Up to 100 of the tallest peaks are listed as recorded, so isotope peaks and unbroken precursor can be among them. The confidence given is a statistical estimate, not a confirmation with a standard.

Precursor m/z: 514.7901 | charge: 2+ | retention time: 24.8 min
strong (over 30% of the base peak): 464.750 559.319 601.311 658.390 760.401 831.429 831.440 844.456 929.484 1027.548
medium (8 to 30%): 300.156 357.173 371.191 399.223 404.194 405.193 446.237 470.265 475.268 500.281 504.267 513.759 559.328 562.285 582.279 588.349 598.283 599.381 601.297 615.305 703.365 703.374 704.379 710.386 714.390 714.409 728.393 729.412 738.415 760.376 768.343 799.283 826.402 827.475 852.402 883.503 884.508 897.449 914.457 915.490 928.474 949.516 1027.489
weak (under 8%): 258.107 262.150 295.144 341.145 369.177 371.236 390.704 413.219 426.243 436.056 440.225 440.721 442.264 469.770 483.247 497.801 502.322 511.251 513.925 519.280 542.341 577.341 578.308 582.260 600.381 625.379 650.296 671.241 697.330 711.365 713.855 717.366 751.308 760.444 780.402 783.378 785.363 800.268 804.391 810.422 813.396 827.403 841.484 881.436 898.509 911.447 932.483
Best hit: LADAVIANNK 99%
Monoisotopic mass: 1027.5662 Da
Cleavages seen: 6 of 9
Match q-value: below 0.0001
Precursor neutral mass: 1027.566 Da
Annotation:
m/z 844.456: y8
m/z 559.319: y5
m/z 658.390: y6
m/z 446.237: y4
m/z 915.490: y9
m/z 300.156: b3
m/z 371.191: b4
m/z 470.265: b5
m/z 442.264: a5

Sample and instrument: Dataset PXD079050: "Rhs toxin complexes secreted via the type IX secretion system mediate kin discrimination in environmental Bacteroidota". Source organism: Chryseobacterium nematophagum. Experimental condition: material: culture supernatant (secreted proteins); time: overnight culture; extract: TCA precipitation. Enzyme used for proteolysis: trypsin. Instrument: timsTOF HT.